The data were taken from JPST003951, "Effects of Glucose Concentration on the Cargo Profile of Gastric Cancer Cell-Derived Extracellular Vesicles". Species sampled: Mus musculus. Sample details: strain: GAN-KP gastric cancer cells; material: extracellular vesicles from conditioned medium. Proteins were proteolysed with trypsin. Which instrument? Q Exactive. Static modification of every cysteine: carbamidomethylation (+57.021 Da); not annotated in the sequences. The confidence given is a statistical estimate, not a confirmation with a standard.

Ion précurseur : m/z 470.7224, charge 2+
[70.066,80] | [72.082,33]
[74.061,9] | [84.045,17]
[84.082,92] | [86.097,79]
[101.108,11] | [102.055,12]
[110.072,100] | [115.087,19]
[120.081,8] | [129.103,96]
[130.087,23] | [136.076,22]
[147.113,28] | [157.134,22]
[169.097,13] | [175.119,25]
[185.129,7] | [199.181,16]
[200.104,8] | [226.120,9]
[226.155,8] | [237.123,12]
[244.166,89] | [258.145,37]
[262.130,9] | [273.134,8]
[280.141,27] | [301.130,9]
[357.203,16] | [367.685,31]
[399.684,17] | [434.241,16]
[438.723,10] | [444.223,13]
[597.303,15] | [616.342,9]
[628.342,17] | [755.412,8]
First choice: AAHYFGM[Oxidation]K (prob. 90%)
Mass error: +3.2 ppm
Explained intensity: 49%
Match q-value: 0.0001
From protein: Sphingosine-1-phosphate lyase 1 (Sgpl1, Q8R0X7)
Species: Mus musculus
Residues whose order the peaks leave open: Y4-M7
Fragment annotation:
[70.066,80] <unknown> | [72.082,33] <unknown>
[74.061,9] <unknown> | [84.045,17] <unknown>
[84.082,92] <immonium K-NH3> | [86.097,79] <unknown>
[101.108,11] <immonium K> | [102.055,12] <unknown>
[110.072,100] <immonium H> | [115.087,19] <a2>
[120.081,8] <immonium F> | [129.103,96] <y1-H2O>
[130.087,23] <y1-NH3> | [136.076,22] <immonium Y>
[147.113,28] <y1> | [157.134,22] <unknown>
[169.097,13] <unknown> | [175.119,25] <unknown>
[185.129,7] <unknown> | [199.181,16] <unknown>
[200.104,8] <unknown> | [226.120,9] <unknown>
[226.155,8] <unknown> | [237.123,12] <unknown>
[244.166,89] <unknown> | [258.145,37] <unknown>
[262.130,9] <b3-H2O> | [273.134,8] <unknown>
[280.141,27] <b3> | [301.130,9] <unknown>
[357.203,16] <unknown> | [367.685,31] <y6-CH4SO++>
[399.684,17] <y6++> | [434.241,16] <y4-CH4SO>
[438.723,10] <prec-CH4SO++> | [444.223,13] <unknown>
[597.303,15] <y5-CH4SO> | [616.342,9] <unknown>
[628.342,17] <unknown> | [755.412,8] <unknown>